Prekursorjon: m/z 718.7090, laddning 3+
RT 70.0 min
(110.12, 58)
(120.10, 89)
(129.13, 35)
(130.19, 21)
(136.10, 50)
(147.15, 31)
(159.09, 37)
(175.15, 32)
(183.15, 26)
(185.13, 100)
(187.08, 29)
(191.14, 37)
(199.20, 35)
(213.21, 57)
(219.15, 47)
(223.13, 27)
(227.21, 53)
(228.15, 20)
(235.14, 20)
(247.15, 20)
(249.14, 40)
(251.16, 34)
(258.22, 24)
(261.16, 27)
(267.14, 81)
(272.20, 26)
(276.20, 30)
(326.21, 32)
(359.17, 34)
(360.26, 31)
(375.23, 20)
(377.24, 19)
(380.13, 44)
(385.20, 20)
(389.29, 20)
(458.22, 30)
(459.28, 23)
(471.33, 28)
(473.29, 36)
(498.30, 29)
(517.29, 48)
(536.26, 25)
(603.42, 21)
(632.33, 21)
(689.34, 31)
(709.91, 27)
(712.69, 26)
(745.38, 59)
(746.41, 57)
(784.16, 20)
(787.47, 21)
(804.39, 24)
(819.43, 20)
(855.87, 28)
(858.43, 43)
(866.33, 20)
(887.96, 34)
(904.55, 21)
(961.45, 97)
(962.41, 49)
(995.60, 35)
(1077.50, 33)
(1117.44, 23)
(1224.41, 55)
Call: EHIHIDGM[Oxidation]PLHIIDTAGLR
Confidence: 0.99
Could also be: none found
Modifications: oxidation on M8
Share of listed intensity explained: 26%
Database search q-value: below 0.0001
Measured neutral mass: 2153.105 Da
What each peak is: 267.14 = b_2+, 745.38 = y_7+ or b_6+, 110.12 = H immonium, 517.29 = y_5+ or b_4+, 380.13 = b_3+, 858.43 = y_8+, 249.14 = b_2-H2O+, 995.60 = y_9+, 887.96 = y_16++, 175.15 = y_1+, 498.30 = y_9++, 712.69 = prec-H2O+++, 603.42 = y_11++, 632.33 = y_6+, 819.43 = b_14++ or y_15++

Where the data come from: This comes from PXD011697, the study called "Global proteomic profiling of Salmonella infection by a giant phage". Source species: Salmonella phage SPN3US. Sample conditions: material: cells; medium: M9CA medium with glucose. Protease: trypsin. Analysis was carried out on Orbitrap Fusion Lumos. Fragment masses are of low resolution, good to about 0.5 m/z.